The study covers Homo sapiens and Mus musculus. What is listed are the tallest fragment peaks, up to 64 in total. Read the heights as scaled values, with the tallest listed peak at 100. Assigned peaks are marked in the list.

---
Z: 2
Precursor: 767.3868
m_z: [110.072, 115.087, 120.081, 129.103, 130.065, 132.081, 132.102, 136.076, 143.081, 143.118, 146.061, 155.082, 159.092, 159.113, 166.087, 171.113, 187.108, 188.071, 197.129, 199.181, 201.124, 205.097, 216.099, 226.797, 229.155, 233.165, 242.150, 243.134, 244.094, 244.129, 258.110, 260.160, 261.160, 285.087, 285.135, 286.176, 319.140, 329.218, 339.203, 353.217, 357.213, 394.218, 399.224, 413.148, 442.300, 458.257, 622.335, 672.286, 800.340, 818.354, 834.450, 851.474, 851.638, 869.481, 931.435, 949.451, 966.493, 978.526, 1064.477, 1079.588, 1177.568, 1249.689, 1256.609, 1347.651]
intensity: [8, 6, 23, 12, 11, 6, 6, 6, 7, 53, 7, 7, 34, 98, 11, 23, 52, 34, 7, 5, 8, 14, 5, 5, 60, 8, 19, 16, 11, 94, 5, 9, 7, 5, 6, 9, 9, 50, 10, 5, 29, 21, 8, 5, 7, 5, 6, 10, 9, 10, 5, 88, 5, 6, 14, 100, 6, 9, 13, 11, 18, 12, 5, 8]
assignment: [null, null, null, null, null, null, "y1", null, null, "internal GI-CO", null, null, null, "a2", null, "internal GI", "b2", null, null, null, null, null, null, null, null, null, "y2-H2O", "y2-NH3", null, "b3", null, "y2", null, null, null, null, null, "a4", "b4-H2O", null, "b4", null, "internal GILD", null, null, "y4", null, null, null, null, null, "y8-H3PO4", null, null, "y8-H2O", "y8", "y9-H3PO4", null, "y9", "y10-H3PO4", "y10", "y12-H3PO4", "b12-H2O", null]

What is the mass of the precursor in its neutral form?
Applying (m/z − 1.00728) × 2 yields 1532.759 Da.

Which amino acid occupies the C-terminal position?
L/I (leucine or isoleucine).

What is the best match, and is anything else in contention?
- SVGILDPRAS[+79.9663]PTQL - 99%

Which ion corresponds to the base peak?
The peak at m/z 949.451 is y8: the last 8 residues (PRASPTQL), charge 1+.

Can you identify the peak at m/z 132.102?
The signal at m/z 132.102 corresponds to y1, namely the last residue (L), charge 1+.

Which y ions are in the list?
y1, y2, y4, y8, y9 and y10.

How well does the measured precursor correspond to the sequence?
Theoretical m/z 767.3873; mass error -0.6 ppm.